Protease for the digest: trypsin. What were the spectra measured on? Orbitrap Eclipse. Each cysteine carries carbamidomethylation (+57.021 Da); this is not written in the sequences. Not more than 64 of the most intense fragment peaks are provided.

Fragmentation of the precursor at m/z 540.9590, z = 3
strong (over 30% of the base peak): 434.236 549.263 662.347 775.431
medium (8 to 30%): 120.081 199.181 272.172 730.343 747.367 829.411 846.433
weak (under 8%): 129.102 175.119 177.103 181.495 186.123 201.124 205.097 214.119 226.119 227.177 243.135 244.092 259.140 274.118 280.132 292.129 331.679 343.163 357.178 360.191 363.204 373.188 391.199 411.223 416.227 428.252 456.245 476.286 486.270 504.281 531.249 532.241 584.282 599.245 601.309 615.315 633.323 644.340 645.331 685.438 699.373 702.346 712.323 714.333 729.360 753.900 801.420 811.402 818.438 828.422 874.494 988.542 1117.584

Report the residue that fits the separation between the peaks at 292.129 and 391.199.
The spacing of 99.070 matches valine (V), whose residue mass is 99.068.

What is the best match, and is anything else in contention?
FGSVLENVIIDGTTR [confident, 99%]

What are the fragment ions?
120.081 = F immonium; 175.119 = y1; 177.103 = a2; 186.123 = internal NV-CO; 199.181 = internal II-CO; 205.097 = b2; 214.119 = internal NV; 227.177 = internal II; 243.135 = internal LE; 244.092 = internal EN; 259.140 = y2-NH3; 274.118 = b3-H2O; 292.129 = b3; 331.679 = y6++; 343.163 = internal ENV; 357.178 = internal LEN; 360.191 = y3-NH3; 363.204 = a4; 373.188 = b4-H2O; 391.199 = b4; 416.227 = y4-H2O; 434.236 = y4; 456.245 = internal VLEN; 476.286 = a5; 486.270 = b5-H2O; 504.281 = b5; 531.249 = y5-H2O; 532.241 = y5-NH3; 549.263 = y5; 615.315 = b6-H2O; 633.323 = b6; 644.340 = y6-H2O; 662.347 = y6; 729.360 = b7-H2O; 730.343 = b7-NH3; 747.367 = b7; 775.431 = y7; 818.438 = a8; 828.422 = b8-H2O; 829.411 = b8-NH3; 846.433 = b8; 874.494 = y8; 988.542 = y9; 1117.584 = y10

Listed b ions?
b2, b3, b4, b5, b6, b7 and b8.